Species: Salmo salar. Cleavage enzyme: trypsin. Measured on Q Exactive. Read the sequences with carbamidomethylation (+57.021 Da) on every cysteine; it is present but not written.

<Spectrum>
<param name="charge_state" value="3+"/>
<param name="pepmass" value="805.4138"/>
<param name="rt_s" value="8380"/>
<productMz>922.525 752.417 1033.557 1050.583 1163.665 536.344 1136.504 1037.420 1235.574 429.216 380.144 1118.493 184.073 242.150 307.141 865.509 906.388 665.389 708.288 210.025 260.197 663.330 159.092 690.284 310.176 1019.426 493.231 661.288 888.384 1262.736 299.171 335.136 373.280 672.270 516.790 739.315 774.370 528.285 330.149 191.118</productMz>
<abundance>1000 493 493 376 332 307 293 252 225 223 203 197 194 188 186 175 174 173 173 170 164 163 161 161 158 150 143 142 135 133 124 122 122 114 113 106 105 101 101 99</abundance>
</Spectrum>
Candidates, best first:
- GGGYGSTQPTM[Oxidation]VVLQGLSEYLIK (near certain, 99%)
Mods: oxidation on M11
Precursor error: -0.1 ppm
Share of listed intensity explained: 65%
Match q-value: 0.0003
Taxon: Salmo salar
Order not shown by the fragments: G1-Y4, G5-Q8, P9-T10, M11-V12, I22-K23
Fragment assignments: 922.525 -> y8+, 752.417 -> y6+, 1033.557 -> y9-NH3+, 1050.583 -> y9+, 1163.665 -> y10+, 536.344 -> y4+, 380.144 -> internal SEY, 242.150 -> internal LQ, 307.141 -> a4+, 865.509 -> y7+, 906.388 -> b10+, 665.389 -> y5+, 708.288 -> b8+, 260.197 -> y2+, 690.284 -> b8-H2O+, 493.231 -> internal LSEY, 888.384 -> b10-H2O+, 1262.736 -> y11+, 299.171 -> internal LQG, 335.136 -> b4+, 373.280 -> y3+, 516.790 -> y9-H2O++